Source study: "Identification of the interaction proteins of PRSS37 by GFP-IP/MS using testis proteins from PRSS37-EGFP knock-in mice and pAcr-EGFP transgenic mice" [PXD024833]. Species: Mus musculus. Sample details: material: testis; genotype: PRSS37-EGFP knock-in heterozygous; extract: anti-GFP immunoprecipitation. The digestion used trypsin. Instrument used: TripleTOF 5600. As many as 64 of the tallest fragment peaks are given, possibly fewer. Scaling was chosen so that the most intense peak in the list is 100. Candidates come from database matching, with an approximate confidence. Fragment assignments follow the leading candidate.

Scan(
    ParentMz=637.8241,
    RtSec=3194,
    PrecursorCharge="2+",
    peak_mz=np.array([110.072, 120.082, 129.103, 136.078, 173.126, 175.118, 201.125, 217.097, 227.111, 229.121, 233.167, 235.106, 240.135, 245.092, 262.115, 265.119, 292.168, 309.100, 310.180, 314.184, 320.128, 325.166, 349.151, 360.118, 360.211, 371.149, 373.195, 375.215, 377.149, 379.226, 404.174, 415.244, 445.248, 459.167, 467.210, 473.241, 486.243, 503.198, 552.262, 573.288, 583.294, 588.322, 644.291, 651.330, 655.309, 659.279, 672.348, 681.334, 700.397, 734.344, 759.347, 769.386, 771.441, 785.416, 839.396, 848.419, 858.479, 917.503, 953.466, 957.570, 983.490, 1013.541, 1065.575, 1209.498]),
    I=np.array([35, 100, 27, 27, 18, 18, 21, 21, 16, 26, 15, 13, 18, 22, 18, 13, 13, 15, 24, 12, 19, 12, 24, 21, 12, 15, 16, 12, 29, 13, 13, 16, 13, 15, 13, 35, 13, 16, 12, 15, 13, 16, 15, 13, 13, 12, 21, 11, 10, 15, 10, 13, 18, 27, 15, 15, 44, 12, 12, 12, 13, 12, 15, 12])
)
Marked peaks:
120.082	immonium F
129.103	y1-H2O
136.078	immonium Y
245.092	b2-NH3
262.115	b2
292.168	y2-H2O
310.180	y2
349.151	a3
360.118	b3-NH3
377.149	b3
473.241	y3
583.294	y4-H2O
655.309	y5-NH3
672.348	y5
785.416	y6
1013.541	y8
Interpretation: FNDILAQYYK
Confidence in the match: 99%
PTMs: none
Molecular formula: C61H87N13O17
Precursor mass error: -0.5 ppm
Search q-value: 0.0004
Species: Mus musculus
Neutral mass: 1273.634 Da
Residues whose order the peaks leave open: F1-N2, A6-Q7, Y9-K10